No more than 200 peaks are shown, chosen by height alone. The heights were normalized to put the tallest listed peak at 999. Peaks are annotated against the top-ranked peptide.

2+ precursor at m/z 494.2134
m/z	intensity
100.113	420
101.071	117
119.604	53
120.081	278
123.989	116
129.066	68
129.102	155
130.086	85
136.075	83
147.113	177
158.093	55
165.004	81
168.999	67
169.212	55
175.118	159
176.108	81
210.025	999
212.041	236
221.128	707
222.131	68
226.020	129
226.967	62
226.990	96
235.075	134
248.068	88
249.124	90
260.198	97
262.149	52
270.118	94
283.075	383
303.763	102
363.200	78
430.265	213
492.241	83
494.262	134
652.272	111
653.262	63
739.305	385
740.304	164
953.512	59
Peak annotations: 175.118: y1, 262.149: y2, 363.200: y3, 492.241: y4, 652.272: y5, 739.305: y6, 249.124: b2, 158.093: y1-NH3, 221.128: a2, 120.081: Imm-F, 222.131: a2 13C, 740.304: y6 13C
Candidates, best first:
  TFSC[Carbamidomethyl]ETSR	0.99
Formula: C39H62N12O16S
Mass error: -0.5 ppm
Bonds covered: 6 of 7
From protein: Uninflatable, isoform C (uif, E1JHA6)
Protein positions: 1678-1685
Organism: Drosophila melanogaster
Stretches of unproven order: T1-F2

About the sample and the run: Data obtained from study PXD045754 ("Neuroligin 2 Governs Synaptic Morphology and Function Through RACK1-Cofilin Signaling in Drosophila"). Sample from Drosophila melanogaster. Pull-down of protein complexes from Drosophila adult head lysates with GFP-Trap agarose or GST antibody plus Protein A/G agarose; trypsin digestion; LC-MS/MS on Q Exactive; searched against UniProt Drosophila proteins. Sample details: extract: affinity pull-down. Digestion protease: trypsin. Fragmentation by HCD; spectra measured on Q Exactive.